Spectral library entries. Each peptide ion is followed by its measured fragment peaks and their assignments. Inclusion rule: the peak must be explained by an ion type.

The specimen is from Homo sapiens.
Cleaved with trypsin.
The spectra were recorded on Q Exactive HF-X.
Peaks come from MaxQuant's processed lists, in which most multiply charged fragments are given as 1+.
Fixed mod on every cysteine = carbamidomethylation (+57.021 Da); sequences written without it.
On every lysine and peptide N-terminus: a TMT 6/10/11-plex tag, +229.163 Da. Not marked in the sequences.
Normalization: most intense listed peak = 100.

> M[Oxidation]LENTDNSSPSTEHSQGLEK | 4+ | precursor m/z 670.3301
101.071(10%) imm(Q)
102.055(25%) imm(E)
110.072(52%) imm(H)
157.098(11%) internal SP-CO
184.072(10%) internal NS-H2O
185.093(11%) internal SP
198.088(14%) internal NT-H2O
199.072(12%) internal TD-H2O
202.083(14%) internal NS
216.099(19%) internal NT
217.082(17%) internal TD
225.099(11%) internal HS
226.083(9%) internal EN-H2O
230.078(8%) internal DN
230.171(100%) tag ion
244.093(6%) internal EN
244.158(6%) y2-H2O^2
267.110(12%) internal EH
313.115(8%) internal NTD-H2O
331.126(6%) internal NTD
376.277(97%) y1
377.207(43%) b1
415.183(10%) internal PSTE
426.293(15%) b2-CH4SO
462.297(7%) a2
487.309(18%) y2-H2O
490.291(53%) b2
505.320(48%) y2
552.243(12%) internal PSTEH
555.336(43%) b3-CH4SO
618.410(7%) y3
619.334(57%) b3
675.426(63%) y4
733.378(40%) b4
770.428(12%) b5-CH4SO
786.458(13%) y5-NH3
803.485(28%) y5
816.415(20%) b5-H2O
834.425(19%) b5
885.455(23%) b6-CH4SO
890.518(69%) y6
932.429(6%) b6-NH3
949.453(16%) b6
1009.566(15%) y7-H2O
1027.577(54%) y7
1132.521(7%) b8-H2O
1257.670(10%) y9
1326.688(9%) y10-H2O
1344.701(21%) y10
1423.738(21%) y11-H2O
1441.753(84%) y11
1528.786(11%) y12
1615.818(7%) y13
Reliability: 99%

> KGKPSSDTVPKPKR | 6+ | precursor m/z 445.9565
112.087(6%) imm(R-NH3)
158.093(6%) y1-NH3
175.119(29%) y1
230.171(100%) tag ion
315.218(5%) y3^2
559.435(15%) a1
587.430(7%) b1
612.404(6%) y3-NH3
973.716(12%) a3
1001.711(5%) b3
1066.716(17%) y5-NH3
1083.744(24%) y5
1272.830(4%) b6
1283.858(35%) y7
1387.854(68%) b7
1460.908(11%) a8
1470.893(5%) b8-H2O
1488.902(19%) b8
1587.972(4%) b9
1670.005(14%) y11
Reliability: 99%

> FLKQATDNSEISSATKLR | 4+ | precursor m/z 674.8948
102.055(3%) imm(E)
120.081(4%) imm(F)
158.093(2%) y1-NH3
175.119(11%) y1
230.171(42%) tag ion
349.244(2%) a1
377.240(5%) b1
490.322(4%) b2
819.589(1%) a3
847.582(5%) b3
904.581(3%) y6
947.646(2%) a4
974.589(2%) y7-NH3
975.643(6%) b4
991.613(8%) y7
1018.684(2%) a5
1046.679(5%) b5
1104.698(9%) y8
1147.729(3%) b6
1233.746(1%) y9
1262.754(15%) b7
1320.773(3%) y10
1376.798(6%) b8
1417.786(5%) y11-NH3
1434.818(10%) y11
1445.821(3%) b9-H2O
1463.831(5%) b9
1564.878(4%) a10
1575.857(2%) b10-NH3
1592.872(9%) b10
1650.892(3%) y13
1721.933(2%) y14
1832.965(2%) y15-NH3
1849.979(5%) y15
2207.247(2%) y16
2320.330(4%) y17
2392.358(2%) b16-NH3
2696.561(100%) parent
Reliability: 99%